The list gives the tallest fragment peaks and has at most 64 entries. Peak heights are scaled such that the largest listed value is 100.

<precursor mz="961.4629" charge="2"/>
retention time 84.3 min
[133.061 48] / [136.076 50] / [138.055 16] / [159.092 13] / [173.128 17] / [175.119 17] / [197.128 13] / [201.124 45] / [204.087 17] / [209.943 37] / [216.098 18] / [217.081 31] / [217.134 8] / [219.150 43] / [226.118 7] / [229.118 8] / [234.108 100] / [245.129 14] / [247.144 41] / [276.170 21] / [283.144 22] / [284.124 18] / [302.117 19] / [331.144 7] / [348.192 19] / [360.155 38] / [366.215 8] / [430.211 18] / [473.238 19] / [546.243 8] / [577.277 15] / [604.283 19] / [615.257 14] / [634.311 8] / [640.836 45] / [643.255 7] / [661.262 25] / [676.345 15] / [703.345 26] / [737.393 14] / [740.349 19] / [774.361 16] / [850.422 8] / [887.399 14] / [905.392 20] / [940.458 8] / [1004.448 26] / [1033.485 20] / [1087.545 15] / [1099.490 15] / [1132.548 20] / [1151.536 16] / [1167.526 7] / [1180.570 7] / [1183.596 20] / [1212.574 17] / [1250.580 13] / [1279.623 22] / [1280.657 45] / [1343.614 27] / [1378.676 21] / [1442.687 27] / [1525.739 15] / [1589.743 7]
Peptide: YFKP[+15.9949]GMPFDLMVFVTN (prob. 80%); alternatively YFKPGM[+15.9949]PFDLMVFVTN (prob. 15%)
The site of the modification is ambiguous.
Observed mass: 1920.911 Da
Annotation (best match):
133.061 y1
234.108 y2
740.349 b6
1099.490 b9
1212.574 b10
1343.614 b11
1442.687 b12
1589.743 b13
216.098 y2-H2O
217.081 y2-NH3
283.144 a2
302.117 P[+15.9949]GM internal
348.192 FVT internal
360.155 PFD internal
430.211 KP[+15.9949]GM internal
473.238 PFDL internal
604.283 PFDLM internal
661.262 P[+15.9949]GMPFD internal
703.345 PFDLMV internal
136.076 immonium Y

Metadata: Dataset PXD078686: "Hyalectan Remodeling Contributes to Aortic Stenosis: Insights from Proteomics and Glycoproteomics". The sample was prepared from Homo sapiens. Human aortic valve leaflets from heart transplant donors (controls) and from patients with calcific aortic valve disease, the latter split into noncalcified and calcified regions, were profiled by extracellular matrix proteomics to study hyalectan remodelling. This dataset holds the guanidine hydrochloride (core matrisome) extracts. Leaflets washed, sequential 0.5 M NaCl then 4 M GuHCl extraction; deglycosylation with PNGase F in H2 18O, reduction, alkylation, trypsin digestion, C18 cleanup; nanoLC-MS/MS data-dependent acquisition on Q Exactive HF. Experimental condition: material: aortic valve leaflet; extract: 4 M guanidine hydrochloride extract (core matrisome), deglycosylated. Digestion was done with trypsin. Acquisition details: instrument Q Exactive HF, fragmentation HCD.